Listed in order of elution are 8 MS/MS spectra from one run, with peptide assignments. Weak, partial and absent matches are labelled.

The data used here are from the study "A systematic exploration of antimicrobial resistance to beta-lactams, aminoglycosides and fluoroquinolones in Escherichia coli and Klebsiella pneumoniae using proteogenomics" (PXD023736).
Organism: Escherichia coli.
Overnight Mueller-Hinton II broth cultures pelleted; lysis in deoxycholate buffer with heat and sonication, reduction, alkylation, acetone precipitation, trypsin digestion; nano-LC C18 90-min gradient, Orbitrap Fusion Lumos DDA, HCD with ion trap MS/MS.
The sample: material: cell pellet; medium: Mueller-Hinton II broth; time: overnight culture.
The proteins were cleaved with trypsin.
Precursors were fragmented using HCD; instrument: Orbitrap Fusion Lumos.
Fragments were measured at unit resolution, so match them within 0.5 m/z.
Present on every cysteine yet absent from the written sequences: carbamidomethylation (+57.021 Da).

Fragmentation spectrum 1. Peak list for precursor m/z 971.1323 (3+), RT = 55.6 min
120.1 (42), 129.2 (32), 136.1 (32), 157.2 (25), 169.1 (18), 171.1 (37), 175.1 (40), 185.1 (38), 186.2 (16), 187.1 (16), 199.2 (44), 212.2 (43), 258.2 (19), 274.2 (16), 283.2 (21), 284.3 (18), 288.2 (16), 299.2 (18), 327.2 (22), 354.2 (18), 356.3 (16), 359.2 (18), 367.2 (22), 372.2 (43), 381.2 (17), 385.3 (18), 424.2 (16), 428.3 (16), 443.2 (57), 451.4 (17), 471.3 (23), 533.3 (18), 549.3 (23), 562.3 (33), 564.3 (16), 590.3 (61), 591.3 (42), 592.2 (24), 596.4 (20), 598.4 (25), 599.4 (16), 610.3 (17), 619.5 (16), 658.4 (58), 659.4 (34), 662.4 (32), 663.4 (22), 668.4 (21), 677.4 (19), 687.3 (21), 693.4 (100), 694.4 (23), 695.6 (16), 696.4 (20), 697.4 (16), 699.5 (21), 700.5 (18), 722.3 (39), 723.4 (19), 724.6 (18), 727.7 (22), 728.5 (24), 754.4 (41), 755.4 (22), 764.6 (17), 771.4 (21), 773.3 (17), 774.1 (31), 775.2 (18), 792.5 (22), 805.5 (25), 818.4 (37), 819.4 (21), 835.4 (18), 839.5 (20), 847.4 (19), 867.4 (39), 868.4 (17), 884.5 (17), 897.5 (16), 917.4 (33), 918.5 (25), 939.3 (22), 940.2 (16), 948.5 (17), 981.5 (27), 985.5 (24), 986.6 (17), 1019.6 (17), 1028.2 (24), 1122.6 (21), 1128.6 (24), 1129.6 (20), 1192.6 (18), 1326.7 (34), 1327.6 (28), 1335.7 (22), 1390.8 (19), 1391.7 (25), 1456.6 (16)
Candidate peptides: no reliable match
Precursor neutral mass: 2910.375 Da

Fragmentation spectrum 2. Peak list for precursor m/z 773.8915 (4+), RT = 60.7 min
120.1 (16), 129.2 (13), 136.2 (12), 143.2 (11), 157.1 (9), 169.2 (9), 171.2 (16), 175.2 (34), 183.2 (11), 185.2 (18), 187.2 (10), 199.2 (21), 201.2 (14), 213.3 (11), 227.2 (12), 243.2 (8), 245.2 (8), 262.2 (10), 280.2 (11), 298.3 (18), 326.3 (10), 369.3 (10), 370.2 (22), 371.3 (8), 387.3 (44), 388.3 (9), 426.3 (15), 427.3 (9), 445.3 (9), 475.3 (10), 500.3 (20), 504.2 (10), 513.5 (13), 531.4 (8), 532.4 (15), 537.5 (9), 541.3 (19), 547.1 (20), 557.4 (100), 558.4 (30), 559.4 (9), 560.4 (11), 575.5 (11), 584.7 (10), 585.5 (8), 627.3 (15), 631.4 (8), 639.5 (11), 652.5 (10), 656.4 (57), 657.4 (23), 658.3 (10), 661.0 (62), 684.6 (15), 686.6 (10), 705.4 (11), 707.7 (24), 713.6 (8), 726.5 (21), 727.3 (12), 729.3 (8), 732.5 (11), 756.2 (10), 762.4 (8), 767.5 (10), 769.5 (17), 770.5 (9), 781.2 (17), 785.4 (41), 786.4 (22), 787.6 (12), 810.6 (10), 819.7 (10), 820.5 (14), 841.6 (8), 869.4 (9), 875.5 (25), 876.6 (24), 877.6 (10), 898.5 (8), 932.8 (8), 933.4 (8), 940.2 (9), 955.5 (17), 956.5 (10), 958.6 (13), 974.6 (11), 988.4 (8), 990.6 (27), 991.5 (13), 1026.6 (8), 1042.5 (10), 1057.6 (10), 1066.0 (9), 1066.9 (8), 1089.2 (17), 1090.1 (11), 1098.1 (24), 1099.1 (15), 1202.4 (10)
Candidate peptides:
* TPVM(ox)DALW(diox)ANRPHTLIDASGLEVGLPDR 0.85
Mods: oxidation on M4 and dioxidation on W8
Formula: C134H214N38O44S
Calculated mass: 3091.5397 Da
Bond coverage: 15 of 27
Precursor neutral mass: 3091.537 Da
Peak labels:
m/z 557.4: y_5
m/z 661.0: b_17+++
m/z 656.4: y_6
m/z 387.3: y_3
m/z 785.4: y_7
m/z 175.2: y_1
m/z 558.4: y_5 isotope
m/z 990.6: b_17++
m/z 1098.1: b_20++
m/z 657.4: y_6 isotope
m/z 370.2: y_3-NH3
m/z 786.4: y_7 isotope
m/z 199.2: b_2
m/z 500.3: y_4
m/z 298.3: b_3
m/z 955.5: y_9
m/z 280.2: b_3-H2O
m/z 369.3: y_3-H2O
m/z 1042.5: y_10
m/z 767.5: y_7-H2O
m/z 652.5: b_11++
m/z 956.5: y_9 isotope
m/z 445.3: b_4
m/z 388.3: y_3 isotope
m/z 157.1: y_1-H2O
m/z 631.4: b_6
m/z 898.5: y_8

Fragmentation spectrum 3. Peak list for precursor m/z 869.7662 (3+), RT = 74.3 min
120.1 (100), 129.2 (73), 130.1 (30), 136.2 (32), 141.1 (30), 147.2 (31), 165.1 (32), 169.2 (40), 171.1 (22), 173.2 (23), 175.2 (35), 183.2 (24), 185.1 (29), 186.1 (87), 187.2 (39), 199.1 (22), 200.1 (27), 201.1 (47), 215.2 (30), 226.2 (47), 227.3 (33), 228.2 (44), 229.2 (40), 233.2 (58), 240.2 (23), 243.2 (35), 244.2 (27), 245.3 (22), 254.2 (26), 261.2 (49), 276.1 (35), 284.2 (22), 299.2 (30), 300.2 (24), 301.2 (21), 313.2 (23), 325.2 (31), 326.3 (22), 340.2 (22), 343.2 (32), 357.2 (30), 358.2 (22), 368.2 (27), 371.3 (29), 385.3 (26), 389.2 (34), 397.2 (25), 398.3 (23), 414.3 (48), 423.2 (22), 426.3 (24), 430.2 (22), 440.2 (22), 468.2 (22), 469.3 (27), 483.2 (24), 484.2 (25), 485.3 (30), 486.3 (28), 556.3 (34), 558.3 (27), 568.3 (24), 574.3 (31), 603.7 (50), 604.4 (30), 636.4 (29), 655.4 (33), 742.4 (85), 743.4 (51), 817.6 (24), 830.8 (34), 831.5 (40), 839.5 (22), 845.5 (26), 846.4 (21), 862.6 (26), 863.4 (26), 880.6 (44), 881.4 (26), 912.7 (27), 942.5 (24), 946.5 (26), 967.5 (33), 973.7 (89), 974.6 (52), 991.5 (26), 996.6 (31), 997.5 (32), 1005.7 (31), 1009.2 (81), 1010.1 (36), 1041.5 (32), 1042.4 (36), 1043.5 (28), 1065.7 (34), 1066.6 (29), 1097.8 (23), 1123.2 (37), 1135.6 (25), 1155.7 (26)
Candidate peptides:
* ANLDLASVVPELDM(ox)YDRNW(kyn)PIR 0.40
Precursor neutral mass: 2606.277 Da
Peak labels:
m/z 186.1: b_2
m/z 414.3: b_4
m/z 175.2: y_1
m/z 136.2: immonium Y
m/z 1005.7: y_16++
m/z 299.2: b_3
m/z 368.2: y_3-NH3
m/z 558.3: y_4-NH3
m/z 912.7: y_14++
m/z 845.5: y_6
m/z 385.3: y_3
m/z 397.2: b_4-NH3
m/z 942.5: y_7-H2O
m/z 1097.8: y_18++

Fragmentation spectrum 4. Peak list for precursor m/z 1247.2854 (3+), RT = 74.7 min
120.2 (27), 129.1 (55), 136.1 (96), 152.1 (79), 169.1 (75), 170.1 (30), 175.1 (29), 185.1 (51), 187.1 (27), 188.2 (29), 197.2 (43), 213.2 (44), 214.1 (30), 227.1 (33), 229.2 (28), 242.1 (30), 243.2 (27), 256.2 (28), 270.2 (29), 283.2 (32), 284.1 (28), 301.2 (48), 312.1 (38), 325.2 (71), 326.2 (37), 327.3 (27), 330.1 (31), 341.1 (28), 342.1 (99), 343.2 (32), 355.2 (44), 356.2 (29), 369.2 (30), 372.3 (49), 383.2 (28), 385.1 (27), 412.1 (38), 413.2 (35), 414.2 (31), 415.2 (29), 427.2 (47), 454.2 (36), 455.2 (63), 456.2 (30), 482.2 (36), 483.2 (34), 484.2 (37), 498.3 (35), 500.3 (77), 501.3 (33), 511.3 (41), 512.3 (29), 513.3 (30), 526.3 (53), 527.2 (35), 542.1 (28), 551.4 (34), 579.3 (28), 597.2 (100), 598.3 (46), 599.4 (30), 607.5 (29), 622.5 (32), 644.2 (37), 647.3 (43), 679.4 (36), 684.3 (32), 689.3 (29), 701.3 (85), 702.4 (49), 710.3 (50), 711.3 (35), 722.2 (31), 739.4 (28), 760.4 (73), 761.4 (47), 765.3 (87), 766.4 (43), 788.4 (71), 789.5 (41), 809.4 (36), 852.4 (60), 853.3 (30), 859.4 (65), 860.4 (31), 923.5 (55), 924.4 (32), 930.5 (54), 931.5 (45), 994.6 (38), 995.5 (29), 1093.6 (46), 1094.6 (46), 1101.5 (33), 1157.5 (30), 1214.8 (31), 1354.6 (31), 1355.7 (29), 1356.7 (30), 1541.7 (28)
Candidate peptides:
* IFKNDAAPEDIAAIVIEPVQGEGGFYASSPAFMQR with an M+1 precursor 0.65
* IFKNDAAPEDIAAIVIEPVQ(deam)GEGGFYASSPAFMQR 0.05
Precursor neutral mass: 3738.834 Da (M+1 peak)
Peak labels under the best match:
m/z 136.1: immonium Y
m/z 760.4: b_7
m/z 923.5: y_8
m/z 994.6: y_9
m/z 551.4: b_10++
m/z 1101.5: b_10
m/z 924.4: y_8 isotope
m/z 1356.7: b_13
m/z 1157.5: y_10
m/z 689.3: b_6
m/z 175.1: y_1
m/z 995.5: y_9 isotope
m/z 579.3: y_10++
m/z 120.2: immonium F

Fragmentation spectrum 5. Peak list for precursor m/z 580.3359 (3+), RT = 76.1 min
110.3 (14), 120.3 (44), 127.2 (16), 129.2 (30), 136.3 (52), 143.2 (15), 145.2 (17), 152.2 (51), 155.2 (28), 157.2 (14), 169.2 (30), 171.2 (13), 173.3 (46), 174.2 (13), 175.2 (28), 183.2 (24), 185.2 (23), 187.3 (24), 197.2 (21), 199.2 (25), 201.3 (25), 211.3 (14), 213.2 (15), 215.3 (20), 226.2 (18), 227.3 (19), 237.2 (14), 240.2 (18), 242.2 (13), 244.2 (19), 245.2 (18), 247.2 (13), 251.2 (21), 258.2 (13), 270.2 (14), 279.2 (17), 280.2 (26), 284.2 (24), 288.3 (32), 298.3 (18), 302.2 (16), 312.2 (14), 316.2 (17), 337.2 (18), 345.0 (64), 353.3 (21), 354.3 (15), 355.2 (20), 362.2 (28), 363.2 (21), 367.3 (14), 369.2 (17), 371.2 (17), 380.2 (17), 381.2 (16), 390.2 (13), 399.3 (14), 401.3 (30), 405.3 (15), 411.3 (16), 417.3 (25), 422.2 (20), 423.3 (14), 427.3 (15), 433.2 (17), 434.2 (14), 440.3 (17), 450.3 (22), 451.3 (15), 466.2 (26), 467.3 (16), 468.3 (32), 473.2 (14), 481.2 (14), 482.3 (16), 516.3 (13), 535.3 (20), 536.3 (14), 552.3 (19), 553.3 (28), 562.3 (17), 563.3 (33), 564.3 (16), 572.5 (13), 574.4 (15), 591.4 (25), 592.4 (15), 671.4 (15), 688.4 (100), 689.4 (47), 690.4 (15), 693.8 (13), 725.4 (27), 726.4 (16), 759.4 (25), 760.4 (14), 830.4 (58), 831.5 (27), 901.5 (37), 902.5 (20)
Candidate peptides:
* GPVTLEQLAAAPW(kyn)ILR 0.90
Mods: oxidation to kynurenine on W13
Formula: C80H131N21O22
Calculated mass: 1737.9778 Da
Bond coverage: 12 of 15
Precursor neutral mass: 1737.986 Da
Peak labels:
m/z 688.4: y_5
m/z 830.4: y_7
m/z 689.4: y_5 isotope
m/z 901.5: y_8
m/z 468.3: b_5
m/z 288.3: y_2
m/z 401.3: y_3
m/z 155.2: b_2
m/z 175.2: y_1
m/z 725.4: b_7
m/z 831.5: y_7 isotope
m/z 591.4: y_4
m/z 759.4: y_6
m/z 450.3: b_5-H2O
m/z 902.5: y_8 isotope
m/z 355.2: b_4
m/z 337.2: b_4-H2O
m/z 226.2: a_3
m/z 726.4: b_7 isotope
m/z 671.4: y_5-NH3
m/z 270.2: y_2-H2O
m/z 760.4: y_6 isotope

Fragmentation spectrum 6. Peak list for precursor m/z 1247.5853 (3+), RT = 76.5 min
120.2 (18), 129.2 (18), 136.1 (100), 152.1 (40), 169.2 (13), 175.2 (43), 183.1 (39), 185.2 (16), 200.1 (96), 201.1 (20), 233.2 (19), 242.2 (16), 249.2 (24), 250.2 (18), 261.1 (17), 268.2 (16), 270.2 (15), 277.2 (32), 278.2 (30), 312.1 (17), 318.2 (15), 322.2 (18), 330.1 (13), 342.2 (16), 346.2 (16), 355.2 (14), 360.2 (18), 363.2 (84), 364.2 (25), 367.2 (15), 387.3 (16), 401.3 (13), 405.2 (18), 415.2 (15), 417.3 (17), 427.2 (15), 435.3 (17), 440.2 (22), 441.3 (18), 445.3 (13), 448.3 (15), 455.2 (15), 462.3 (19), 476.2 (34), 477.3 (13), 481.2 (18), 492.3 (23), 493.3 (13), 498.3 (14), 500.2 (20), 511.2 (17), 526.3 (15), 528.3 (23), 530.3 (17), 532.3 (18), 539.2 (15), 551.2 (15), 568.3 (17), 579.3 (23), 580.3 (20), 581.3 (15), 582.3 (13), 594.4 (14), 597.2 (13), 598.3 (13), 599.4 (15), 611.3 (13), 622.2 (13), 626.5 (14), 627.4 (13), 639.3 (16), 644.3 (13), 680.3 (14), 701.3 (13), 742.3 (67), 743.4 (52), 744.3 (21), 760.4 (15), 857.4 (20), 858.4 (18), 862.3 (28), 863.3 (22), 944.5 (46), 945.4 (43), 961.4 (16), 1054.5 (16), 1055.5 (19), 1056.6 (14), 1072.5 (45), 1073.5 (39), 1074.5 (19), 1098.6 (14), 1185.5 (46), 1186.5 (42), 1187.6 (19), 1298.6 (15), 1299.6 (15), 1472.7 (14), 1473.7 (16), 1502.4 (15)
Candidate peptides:
* AQYLYVPYRDQSDIYN(deam)YDSSLLQSDYSGLFR 0.35
* AQYLYVPYRDQ(deam)SDIYNYDSSLLQSDYSGLFR 0.30
* AQYLYVPYRDQSDIYNYDSSLLQSDYSGLFR with an M+1 precursor 0.10
* AQYLYVPYR(cit)DQSDIYNYDSSLLQSDYSGLFR 0.10
Precursor neutral mass: 3739.734 Da
Peak labels under the best match:
m/z 136.1: immonium Y
m/z 200.1: b_2
m/z 363.2: b_3
m/z 742.3: y_6
m/z 944.5: y_8
m/z 1185.5: y_10
m/z 1072.5: y_9
m/z 175.2: y_1
m/z 1186.5: y_10 isotope
m/z 476.2: b_4
m/z 364.2: b_3 isotope
m/z 579.3: y_5
m/z 492.3: y_4
m/z 857.4: y_7
m/z 1055.5: y_9-NH3
m/z 120.2: immonium F
m/z 322.2: y_2
m/z 417.3: y_3-H2O
m/z 435.3: y_3
m/z 639.3: b_5
m/z 1054.5: y_9-H2O
m/z 346.2: b_3-NH3
m/z 1298.6: y_11
m/z 1502.4: y_25++
m/z 1299.6: y_11 isotope
m/z 1056.6: y_9-NH3 isotope
m/z 1472.7: y_13
m/z 611.3: a_5
m/z 477.3: b_4 isotope

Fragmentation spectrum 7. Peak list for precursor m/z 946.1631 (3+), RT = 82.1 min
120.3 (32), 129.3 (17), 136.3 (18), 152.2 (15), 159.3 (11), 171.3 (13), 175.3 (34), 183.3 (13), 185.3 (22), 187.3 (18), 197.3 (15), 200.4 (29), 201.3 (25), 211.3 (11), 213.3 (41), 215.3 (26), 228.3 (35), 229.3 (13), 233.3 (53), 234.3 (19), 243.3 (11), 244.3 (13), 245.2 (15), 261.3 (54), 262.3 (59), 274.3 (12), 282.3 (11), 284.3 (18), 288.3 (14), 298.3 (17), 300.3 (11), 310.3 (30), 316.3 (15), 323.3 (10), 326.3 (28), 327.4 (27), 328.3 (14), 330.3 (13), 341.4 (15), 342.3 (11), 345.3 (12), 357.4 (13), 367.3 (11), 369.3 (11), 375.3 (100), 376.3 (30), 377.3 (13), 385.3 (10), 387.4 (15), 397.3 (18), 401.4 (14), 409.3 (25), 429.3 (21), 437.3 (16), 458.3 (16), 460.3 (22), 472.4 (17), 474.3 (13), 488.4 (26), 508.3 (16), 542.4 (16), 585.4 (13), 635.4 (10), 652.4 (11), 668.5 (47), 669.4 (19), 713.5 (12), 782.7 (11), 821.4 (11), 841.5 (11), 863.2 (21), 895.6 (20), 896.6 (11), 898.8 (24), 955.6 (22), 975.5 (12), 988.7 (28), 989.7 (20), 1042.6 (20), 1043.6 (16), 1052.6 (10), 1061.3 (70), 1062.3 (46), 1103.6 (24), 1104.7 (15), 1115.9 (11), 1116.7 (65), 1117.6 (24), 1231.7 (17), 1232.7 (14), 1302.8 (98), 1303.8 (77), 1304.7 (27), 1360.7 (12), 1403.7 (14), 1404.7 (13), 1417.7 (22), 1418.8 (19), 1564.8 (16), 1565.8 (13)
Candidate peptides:
* LFNLVQPDIACFGEKDFQQLALIR with an M+1 precursor 0.50
* LFNLVQ(deam)PDIACFGEKDFQQLALIR 0.20
Precursor neutral mass: 2835.467 Da (M+1 peak)
Peak labels under the best match:
m/z 375.3: b_3
m/z 1061.3: y_18++
m/z 261.3: b_2
m/z 233.3: a_2
m/z 175.3: y_1
m/z 120.3: immonium F
m/z 376.3: b_3 isotope
m/z 988.7: y_8
m/z 488.4: b_4
m/z 898.8: y_15++
m/z 1103.6: y_9
m/z 460.3: a_4
m/z 863.2: y_14++
m/z 989.7: y_8 isotope
m/z 472.4: y_4
m/z 1104.7: y_9 isotope
m/z 401.4: y_3
m/z 288.3: y_2
m/z 357.4: y_6++ or b_3-H2O
m/z 585.4: y_5
m/z 713.5: y_6
m/z 1360.7: y_11
m/z 841.5: y_7

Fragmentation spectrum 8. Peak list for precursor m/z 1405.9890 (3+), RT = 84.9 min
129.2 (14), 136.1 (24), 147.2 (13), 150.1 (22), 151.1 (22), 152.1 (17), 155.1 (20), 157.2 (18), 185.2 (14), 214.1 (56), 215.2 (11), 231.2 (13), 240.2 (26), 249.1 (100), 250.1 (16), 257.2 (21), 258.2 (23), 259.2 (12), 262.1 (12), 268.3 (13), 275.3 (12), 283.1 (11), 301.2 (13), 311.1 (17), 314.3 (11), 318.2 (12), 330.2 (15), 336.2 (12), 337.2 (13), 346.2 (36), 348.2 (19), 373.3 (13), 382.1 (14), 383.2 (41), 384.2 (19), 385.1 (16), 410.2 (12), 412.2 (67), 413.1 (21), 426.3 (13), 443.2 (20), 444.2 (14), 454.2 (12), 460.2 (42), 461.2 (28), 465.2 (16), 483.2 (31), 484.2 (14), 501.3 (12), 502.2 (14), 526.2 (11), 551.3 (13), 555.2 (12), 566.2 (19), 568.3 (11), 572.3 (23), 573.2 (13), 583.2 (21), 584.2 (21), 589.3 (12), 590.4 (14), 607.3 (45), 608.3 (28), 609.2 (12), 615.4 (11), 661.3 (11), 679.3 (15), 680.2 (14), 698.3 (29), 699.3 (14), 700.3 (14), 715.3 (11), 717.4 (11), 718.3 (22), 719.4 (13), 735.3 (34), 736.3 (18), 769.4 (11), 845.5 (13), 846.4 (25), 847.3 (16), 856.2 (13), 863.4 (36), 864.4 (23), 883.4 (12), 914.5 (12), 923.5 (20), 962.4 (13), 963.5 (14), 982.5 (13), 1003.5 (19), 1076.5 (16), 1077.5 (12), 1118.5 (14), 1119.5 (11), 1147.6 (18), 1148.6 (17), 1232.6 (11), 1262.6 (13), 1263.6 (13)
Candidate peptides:
* TM(ox)YATLEEAIDAAREEFLADNPGIDAEDANVQQFNAQK with an M+1 precursor 0.55
* TM(ox)YATLEEAIDAAREEFLADNPGIDAEDAN(deam)VQQFNAQK 0.15
* TM(ox)YATLEEAIDAAREEFLADN(deam)PGIDAEDANVQQFNAQK 0.10
Precursor neutral mass: 4214.945 Da (M+1 peak)
Peak labels under the best match:
m/z 249.1: b_2
m/z 412.2: b_3
m/z 607.3: y_5
m/z 460.2: y_4
m/z 346.2: y_3
m/z 863.4: y_7
m/z 735.3: y_6
m/z 483.2: b_4
m/z 136.1: immonium Y
m/z 258.2: y_2-NH3
m/z 864.4: y_7 isotope
m/z 718.3: y_6-NH3
m/z 413.1: b_3 isotope
m/z 257.2: y_2-H2O
m/z 443.2: y_4-NH3
m/z 566.2: b_5-H2O
m/z 736.3: y_6 isotope
m/z 1147.6: y_10
m/z 1076.5: y_9
m/z 679.3: b_6-H2O
m/z 1262.6: y_11
m/z 147.2: y_1
m/z 1263.6: y_11 isotope
m/z 719.4: y_6-NH3 isotope
m/z 962.4: y_8
m/z 275.3: y_2
m/z 1077.5: y_9 isotope
m/z 589.3: y_5-H2O
m/z 717.4: y_6-H2O